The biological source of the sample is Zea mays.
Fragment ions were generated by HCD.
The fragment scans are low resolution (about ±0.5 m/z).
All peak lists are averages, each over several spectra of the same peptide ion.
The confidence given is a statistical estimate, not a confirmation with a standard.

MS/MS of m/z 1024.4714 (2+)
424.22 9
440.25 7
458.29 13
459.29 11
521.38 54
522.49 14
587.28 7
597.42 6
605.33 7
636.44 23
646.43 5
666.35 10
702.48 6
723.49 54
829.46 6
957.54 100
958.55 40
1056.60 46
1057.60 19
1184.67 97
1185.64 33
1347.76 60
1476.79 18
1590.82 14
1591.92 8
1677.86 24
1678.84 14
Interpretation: NQQSNEYGAVAYSDLGGFK - 0.99
Monoisotopic mass: 2046.9283 Da; From protein: CASP-like protein 2A1 (B4FBQ7); Protein positions: 64-82; Taxon: Zea mays; Residues the ladder does not order: N1-Q3, G8-A9, A11-Y12, L15-K19
Explained peaks: 957.54 y9, 1184.67 y12, 1347.76 y13, 521.38 y5, 723.49 y7, 1056.60 y10, 958.55 y9 isotope, 1185.64 y12 isotope, 1677.86 y16, 636.44 y6, 1057.60 y10 isotope, 1476.79 y14, 522.49 y5 isotope, 1678.84 y16 isotope, 1590.82 y15, 458.29 b4, 1591.92 y15 isotope, 440.25 b4-H2O